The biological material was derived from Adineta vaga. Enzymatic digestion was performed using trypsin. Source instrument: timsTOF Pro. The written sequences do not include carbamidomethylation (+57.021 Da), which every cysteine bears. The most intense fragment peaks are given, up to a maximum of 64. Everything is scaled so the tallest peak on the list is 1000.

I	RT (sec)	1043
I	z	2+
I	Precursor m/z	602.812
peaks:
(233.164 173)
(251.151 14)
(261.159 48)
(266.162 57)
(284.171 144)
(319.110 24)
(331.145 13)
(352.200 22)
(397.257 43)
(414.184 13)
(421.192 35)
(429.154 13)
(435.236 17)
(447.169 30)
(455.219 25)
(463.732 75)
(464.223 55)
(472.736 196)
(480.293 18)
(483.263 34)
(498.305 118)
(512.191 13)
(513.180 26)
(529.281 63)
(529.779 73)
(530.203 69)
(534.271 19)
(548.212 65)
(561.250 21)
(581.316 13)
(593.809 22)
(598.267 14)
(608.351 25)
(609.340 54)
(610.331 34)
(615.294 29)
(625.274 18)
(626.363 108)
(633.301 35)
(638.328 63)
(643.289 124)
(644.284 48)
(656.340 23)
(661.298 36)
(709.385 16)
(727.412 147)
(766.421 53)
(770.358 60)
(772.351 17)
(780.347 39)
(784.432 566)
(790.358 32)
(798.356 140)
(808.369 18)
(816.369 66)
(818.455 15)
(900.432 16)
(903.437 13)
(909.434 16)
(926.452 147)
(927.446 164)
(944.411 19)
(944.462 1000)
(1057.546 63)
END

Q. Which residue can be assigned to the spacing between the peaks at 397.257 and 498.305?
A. The interval measures 101.048 and matches threonine (T), residue mass 101.048.

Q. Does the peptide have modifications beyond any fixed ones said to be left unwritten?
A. None.

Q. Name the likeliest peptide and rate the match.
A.
- FICGTQTIHK, 99%

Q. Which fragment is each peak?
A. {"a2+": 233.164, "internal IH": 251.151, "b2+": 261.159, "y2-H2O+": 266.162, "y2+": 284.171, "internal CGT": 319.110, "internal ICG": 331.145, "internal TIH": 352.200, "y3+": 397.257, "b3+": 421.192, "internal CGTQ": 447.169, "y8-H2O++": 463.732, "y8-NH3++": 464.223, "y8++": 472.736, "y4-H2O+": 480.293, "y4+": 498.305, "y9++": 529.281, "y9++ M+1": 529.779, "b5-H2O+": 561.250, "p-H2O++": 593.809, "y5-H2O+": 608.351, "y5-NH3+": 609.340, "y5+": 626.363, "y6+": 727.412, "y7-H2O+": 766.421, "y7+": 784.432, "b7-H2O+": 790.358, "b7+": 808.369, "b8-H2O+": 903.437, "y8-H2O+": 926.452, "y8-NH3+": 927.446, "y8+": 944.462, "y9+": 1057.546}

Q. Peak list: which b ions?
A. b2, b3 and b7.